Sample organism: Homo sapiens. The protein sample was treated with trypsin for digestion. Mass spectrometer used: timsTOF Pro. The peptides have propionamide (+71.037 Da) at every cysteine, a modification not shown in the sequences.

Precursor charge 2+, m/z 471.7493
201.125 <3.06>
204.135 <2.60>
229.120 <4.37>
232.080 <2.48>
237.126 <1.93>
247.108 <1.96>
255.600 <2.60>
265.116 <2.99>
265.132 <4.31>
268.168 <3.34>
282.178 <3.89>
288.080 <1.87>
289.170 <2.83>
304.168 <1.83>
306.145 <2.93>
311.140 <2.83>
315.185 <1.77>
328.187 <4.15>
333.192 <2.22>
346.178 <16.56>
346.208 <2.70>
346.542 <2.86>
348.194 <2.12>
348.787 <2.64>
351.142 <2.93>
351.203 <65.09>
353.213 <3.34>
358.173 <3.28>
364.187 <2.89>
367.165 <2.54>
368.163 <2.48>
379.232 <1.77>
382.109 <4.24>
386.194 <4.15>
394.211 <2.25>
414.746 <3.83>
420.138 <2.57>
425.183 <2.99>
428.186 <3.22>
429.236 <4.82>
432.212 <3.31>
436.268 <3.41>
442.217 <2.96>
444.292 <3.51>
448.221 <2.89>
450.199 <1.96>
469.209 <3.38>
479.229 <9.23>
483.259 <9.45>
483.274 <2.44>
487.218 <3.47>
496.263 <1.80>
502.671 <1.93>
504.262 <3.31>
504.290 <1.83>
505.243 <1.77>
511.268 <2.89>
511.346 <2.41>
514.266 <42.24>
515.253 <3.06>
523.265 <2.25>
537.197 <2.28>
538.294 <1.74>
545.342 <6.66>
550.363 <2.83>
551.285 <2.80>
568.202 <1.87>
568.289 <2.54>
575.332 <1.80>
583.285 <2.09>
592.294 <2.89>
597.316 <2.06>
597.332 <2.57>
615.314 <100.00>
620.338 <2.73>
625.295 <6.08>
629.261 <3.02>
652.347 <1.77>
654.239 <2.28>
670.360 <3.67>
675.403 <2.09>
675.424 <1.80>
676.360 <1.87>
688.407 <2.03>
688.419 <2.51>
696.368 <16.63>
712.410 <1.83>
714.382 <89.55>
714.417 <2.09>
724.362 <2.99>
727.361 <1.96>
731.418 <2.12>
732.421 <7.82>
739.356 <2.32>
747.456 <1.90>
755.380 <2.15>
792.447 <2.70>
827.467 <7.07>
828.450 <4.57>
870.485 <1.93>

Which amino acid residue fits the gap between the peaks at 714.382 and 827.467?
The gap equals 113.085 and corresponds to leucine or isoleucine (L/I), which has a residue mass of 113.084.

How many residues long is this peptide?
8 residues long.

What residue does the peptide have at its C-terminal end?
Lysine, i.e. K.

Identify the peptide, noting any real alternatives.
1. DLVTYFGK	confident, 99%

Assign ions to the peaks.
{"201.13": "a2", "204.14": "y2", "229.12": "b2", "247.11": "int(TY-H2O)", "265.12": "int(TY)", "311.14": "int(YF)", "328.19": "b3", "333.19": "y3-H2O", "346.18": "int(VTY-H2O)", "351.20": "y3", "364.19": "int(VTY)", "368.16": "int(YFG)", "429.24": "b4", "469.21": "int(TYFG)", "514.27": "y4", "592.29": "b5", "615.31": "y5", "696.37": "y6-H2O", "714.38": "y6", "827.47": "y7"}

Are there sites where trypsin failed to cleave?
Count: 0.

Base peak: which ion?
The peak at m/z 615.314 comes from y5, that is, the last 5 residues (TYFGK), charge 1+.